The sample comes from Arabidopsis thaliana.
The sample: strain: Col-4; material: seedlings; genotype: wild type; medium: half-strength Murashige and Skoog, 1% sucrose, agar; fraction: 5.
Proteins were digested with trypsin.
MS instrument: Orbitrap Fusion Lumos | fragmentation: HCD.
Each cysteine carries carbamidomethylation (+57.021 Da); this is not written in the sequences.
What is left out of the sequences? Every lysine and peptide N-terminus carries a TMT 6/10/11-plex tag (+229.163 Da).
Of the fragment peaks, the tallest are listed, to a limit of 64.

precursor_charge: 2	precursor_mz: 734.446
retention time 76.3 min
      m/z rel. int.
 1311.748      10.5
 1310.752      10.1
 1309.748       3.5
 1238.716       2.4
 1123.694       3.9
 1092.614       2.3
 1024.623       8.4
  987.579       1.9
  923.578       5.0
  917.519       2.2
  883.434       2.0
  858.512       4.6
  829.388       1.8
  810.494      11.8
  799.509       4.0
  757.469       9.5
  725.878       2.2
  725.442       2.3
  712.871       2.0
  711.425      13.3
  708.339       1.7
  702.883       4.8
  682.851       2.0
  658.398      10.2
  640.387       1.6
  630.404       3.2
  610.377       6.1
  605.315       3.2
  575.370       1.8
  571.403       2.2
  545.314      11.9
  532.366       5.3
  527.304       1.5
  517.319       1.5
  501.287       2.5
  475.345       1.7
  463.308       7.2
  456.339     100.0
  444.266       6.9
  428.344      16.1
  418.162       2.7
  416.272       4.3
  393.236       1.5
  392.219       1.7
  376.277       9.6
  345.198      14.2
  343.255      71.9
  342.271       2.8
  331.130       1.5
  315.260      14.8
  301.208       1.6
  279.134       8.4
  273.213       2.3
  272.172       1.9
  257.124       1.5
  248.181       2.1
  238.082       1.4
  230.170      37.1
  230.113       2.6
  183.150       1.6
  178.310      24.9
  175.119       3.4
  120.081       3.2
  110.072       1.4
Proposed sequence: DVTIVTFSK
Estimated probability: 99%
Could also be: none
Calculated mass: 1466.8750 Da | Explained intensity: 35% | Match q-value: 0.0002 | Precursor neutral mass: 1466.877 Da | Order not shown by the fragments: none
Labelled peaks: 376.277 = y1+ +K, 463.308 = y2+ +S, 610.377 = y3+ +F, 711.425 = y4+ +T, 810.494 = y5+ +V, 923.578 = y6+ +I, 1024.623 = y7+ +T, 1123.694 = y8+ +V, 345.198 = b1+ +D, 444.266 = b2+ +V, 545.314 = b3+ +T, 658.398 = b4+ +I, 757.469 = b5+ +V, 858.512 = b6+ +T, 1092.614 = b8+ +FS, 527.304 = b3-H2O+, 640.387 = b4-H2O+, 987.579 = b7-H2O+, 416.272 = a2+, 517.319 = a3+, 630.404 = a4+, 725.442 = prec-H2O++, 120.081 = Imm-F, 230.170 = cleaved tag